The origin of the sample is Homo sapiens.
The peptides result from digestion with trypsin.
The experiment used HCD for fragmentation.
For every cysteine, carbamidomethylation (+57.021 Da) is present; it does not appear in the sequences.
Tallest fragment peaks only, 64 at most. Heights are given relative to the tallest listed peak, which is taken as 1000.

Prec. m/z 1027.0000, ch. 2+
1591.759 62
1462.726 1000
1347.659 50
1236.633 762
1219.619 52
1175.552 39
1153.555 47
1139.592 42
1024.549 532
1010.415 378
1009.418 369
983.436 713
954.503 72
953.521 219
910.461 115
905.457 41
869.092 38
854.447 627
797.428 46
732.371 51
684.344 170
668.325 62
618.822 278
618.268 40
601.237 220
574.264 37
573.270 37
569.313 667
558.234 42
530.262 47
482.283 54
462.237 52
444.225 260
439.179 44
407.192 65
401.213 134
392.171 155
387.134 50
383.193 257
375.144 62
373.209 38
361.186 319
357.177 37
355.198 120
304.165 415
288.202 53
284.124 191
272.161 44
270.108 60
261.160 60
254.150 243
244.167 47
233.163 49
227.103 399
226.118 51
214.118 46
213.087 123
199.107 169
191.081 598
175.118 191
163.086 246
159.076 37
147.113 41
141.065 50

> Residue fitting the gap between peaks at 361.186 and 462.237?
They sit 101.051 apart, and that matches threonine (T) (residue mass 101.048).

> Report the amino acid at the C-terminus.
R (arginine).

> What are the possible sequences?
- [+43.0058]-FLGTEPEPDAVGLDSGHIR: very high, 99%

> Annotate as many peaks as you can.
141.07 GT-H2O internal
159.08 GT internal
163.09 a1
175.12 y1
191.08 b1
199.11 EP-CO internal
213.09 PD internal
227.10 EP internal
254.15 LGT-H2O internal
272.16 LGT internal
284.12 PDA internal
288.20 y2
304.17 b2
361.19 b3
383.19 PDAV internal
439.18 PEPD internal
444.23 b4-H2O
462.24 b4
482.28 y4
569.31 y5
573.27 b5-H2O
618.82 y12(2+)
684.34 y6
797.43 y7
854.45 y8
953.52 y9
1024.55 y10
1139.59 y11
1219.62 y12-NH3
1236.63 y12
1347.66 y13-H2O
1462.73 y14
1591.76 y15

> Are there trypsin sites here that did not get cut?
There are none.